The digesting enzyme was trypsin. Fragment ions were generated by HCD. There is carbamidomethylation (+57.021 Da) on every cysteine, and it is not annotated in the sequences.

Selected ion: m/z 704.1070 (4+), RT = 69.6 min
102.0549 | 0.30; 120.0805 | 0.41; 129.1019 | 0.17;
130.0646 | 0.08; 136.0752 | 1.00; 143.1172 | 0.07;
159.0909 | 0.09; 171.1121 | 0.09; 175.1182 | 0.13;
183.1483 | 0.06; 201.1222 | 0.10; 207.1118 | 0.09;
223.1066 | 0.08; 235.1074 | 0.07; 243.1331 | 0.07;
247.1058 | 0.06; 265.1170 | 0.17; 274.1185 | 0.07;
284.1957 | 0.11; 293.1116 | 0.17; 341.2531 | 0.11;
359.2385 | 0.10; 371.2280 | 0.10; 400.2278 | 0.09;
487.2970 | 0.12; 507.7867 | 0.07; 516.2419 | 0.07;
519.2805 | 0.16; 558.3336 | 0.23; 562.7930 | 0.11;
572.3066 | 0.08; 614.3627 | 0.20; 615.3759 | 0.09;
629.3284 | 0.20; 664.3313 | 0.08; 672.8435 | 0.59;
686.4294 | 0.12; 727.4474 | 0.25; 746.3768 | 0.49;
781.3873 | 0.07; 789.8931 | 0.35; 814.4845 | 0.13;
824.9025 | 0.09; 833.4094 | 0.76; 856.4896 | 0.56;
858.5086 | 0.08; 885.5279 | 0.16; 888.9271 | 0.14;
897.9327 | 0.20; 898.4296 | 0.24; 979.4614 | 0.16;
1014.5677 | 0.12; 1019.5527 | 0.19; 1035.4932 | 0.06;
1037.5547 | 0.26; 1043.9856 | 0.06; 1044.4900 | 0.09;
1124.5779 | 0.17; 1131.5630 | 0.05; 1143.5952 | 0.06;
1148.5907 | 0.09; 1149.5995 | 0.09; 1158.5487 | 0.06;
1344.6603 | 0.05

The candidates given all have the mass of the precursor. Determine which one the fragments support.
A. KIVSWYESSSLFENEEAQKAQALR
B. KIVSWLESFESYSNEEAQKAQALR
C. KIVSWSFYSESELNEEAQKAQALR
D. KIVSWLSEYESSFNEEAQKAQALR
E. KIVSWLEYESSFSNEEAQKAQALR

E; KIVSWLEYESSFSNEEAQKAQALR. b and y ions that find a matching peak: 14 for A, 20 for B, 14 for C, 18 for D and 24 for E.

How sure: 99%
Fragment ions: 102.0549 is Imm-E | 120.0805 is Imm-F | 136.0752 is Imm-Y | 159.0909 is Imm-W | 175.1182 is y1 | 207.1118 is int SF-CO | 235.1074 is int SF | 243.1331 is int LE | 265.1170 is int EY-CO | 274.1185 is int SW | 293.1116 is int EY | 341.2531 is b3 | 359.2385 is y3 | 487.2970 is y4 | 507.7867 is y9 2+ | 516.2419 is int SWLE | 558.3336 is y5 | 572.3066 is y10 2+ | 614.3627 is b5 | 629.3284 is y11 2+ | 664.3313 is y12-NH3 2+ | 672.8435 is y12 2+ | 686.4294 is y6 | 727.4474 is b6 | 746.3768 is y13 2+ | 781.3873 is y14-NH3 2+ | 789.8931 is y14 2+ | 814.4845 is y7 | 824.9025 is y15-NH3 2+ | 833.4094 is y15 2+ | 856.4896 is b7 | 885.5279 is y8 | 888.9271 is y16-H2O 2+ | 897.9327 is y16 2+ | 898.4296 is y16 2+ M+1 | 979.4614 is y17 2+ | 1014.5677 is y9 | 1019.5527 is b8 | 1043.9856 is y18 2+ | 1044.4900 is y18 2+ M+1 | 1131.5630 is b9-NH3 | 1148.5907 is b9 | 1149.5995 is b9 M+1